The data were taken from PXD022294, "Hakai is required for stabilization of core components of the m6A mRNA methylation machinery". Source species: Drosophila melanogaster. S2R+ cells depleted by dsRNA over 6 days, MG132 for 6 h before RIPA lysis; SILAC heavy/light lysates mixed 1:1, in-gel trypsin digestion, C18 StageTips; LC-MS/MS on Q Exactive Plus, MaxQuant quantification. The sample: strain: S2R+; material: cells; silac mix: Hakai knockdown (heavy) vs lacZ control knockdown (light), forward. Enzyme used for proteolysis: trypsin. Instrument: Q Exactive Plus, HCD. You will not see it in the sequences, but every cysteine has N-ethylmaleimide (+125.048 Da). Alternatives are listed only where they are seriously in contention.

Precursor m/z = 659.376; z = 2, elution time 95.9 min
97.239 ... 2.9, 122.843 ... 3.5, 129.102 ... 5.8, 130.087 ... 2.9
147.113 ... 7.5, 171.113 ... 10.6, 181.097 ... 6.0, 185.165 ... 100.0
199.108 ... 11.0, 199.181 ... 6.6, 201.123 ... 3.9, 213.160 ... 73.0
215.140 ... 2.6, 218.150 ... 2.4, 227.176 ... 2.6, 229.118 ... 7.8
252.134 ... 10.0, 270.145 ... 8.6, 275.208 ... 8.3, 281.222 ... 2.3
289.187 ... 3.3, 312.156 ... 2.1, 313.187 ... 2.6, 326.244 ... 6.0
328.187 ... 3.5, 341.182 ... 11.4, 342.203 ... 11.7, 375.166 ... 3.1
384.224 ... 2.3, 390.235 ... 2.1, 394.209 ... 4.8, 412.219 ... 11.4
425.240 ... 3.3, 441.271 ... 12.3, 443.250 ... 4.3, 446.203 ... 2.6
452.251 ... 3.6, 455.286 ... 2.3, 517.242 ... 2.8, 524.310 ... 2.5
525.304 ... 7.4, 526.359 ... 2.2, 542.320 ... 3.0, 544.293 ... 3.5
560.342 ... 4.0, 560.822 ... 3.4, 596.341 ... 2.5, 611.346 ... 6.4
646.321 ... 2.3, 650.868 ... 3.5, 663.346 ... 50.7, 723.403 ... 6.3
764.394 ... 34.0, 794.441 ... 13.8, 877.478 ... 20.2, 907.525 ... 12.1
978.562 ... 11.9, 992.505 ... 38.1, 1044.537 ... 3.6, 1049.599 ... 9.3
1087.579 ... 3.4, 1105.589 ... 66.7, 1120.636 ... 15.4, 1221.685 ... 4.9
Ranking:
* VILDLTPNYAAK - 99%
Mods: none | Monoisotopic mass: 1316.7340 Da | Share of listed intensity explained: 73% | Bonds covered: 9 of 11 | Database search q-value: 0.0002 | Species: Drosophila melanogaster | Neutral mass: 1316.737 Da | Order not fixed by the main ion series: V1-I2, P7-N8
Annotated peaks:
147.113,y1 +K
218.150,y2 +A
289.187,y3 +A
452.251,y4 +Y
663.346,y6 +PN
764.394,y7 +T
877.478,y8 +L
992.505,y9 +D
1105.589,y10 +L
213.160,b2 +VI
326.244,b3 +L
441.271,b4 +D
129.102,y1-H2O
130.087,y1-NH3
201.123,y2-NH3
646.321,y6-NH3
1087.579,y10-H2O
544.293,y10-H2O 2+
185.165,a2
650.868,precursor-NH3 2+
171.113,internal TP-CO
181.097,internal TP-H2O
199.108,internal TP
199.181,internal IL-CO
215.140,internal LT
227.176,internal IL
229.118,internal LD
342.203,internal ILD
375.166,internal PNY
443.250,internal LDLT
446.203,internal PNYA
455.286,internal ILDL
517.242,internal PNYAA